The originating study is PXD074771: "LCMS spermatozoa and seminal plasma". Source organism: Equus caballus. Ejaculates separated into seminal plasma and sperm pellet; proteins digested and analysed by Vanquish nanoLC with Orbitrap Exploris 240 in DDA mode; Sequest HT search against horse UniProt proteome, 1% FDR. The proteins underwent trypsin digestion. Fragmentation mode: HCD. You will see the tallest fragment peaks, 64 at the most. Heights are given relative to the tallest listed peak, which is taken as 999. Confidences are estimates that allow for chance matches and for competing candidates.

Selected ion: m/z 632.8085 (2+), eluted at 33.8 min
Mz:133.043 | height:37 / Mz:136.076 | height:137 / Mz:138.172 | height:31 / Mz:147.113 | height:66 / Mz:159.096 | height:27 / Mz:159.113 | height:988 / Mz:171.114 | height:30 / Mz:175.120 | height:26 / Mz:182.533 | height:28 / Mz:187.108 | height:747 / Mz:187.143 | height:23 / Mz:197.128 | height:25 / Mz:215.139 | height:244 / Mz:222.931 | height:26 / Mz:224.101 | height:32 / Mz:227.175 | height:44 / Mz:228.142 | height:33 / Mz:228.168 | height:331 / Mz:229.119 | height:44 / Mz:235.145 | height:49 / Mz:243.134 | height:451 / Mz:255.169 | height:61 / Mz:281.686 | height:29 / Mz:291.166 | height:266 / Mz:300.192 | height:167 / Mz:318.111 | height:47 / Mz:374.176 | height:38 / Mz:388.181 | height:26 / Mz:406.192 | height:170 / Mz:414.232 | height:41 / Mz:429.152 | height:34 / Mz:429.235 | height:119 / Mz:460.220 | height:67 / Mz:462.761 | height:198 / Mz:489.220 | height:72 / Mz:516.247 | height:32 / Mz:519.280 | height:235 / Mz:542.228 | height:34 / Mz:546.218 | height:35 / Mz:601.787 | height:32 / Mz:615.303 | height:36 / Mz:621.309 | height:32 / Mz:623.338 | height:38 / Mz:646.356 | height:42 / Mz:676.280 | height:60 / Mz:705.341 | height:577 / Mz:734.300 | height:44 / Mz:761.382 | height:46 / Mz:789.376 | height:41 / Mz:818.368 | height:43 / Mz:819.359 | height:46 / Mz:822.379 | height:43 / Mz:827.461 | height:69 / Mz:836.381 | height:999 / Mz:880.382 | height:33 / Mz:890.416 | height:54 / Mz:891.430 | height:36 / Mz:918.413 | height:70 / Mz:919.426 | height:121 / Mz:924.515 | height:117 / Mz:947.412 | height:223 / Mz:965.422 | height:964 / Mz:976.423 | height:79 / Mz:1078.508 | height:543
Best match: SVIEMADLDGSK
How sure: secure, 99%
Modified residues: none | Elemental formula: C52H89N13O21S | Bond coverage: 8 of 11 | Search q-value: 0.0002 | Protein match: Pro-epidermal growth factor (EGF, F7B762) | Protein positions: 664-675 | Measured neutral mass: 1263.602 Da | Order not fixed by the main ion series: S1-V2, A6-D7, G10-S11
Ion assignments: 147.113 is y1, 291.166 is y3, 406.192 is y4, 519.280 is y5, 705.341 is y7, 836.381 is y8, 965.422 is y9, 1078.508 is y10, 187.108 is b2, 300.192 is b3, 429.235 is b4, 388.181 is y4-18, 818.368 is y8-18, 819.359 is y8-17, 947.412 is y9-18, 159.113 is a2, 215.139 is int(IE-28), 229.119 is int(DL), 243.134 is int(IE), 318.111 is int(MAD), 374.176 is int(IEM)